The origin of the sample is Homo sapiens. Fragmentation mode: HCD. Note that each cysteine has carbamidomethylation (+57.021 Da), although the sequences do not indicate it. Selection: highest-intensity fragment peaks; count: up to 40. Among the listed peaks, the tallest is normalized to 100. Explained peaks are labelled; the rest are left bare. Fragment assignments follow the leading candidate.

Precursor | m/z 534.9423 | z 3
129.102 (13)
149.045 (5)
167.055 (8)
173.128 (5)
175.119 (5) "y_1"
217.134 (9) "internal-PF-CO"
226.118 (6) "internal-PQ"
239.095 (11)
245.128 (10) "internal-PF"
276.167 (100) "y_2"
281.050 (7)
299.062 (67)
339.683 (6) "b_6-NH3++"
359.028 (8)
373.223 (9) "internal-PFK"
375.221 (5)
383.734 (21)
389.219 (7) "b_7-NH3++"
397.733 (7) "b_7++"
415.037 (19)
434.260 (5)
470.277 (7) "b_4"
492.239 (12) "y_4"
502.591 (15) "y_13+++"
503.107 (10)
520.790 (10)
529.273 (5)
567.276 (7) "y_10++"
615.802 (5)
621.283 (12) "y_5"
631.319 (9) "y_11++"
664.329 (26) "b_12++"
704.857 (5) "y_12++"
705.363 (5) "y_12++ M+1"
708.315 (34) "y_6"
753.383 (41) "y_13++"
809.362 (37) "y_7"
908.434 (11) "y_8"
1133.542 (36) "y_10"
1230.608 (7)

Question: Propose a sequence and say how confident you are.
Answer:
* PPFKPQVTSETDTR (0.99)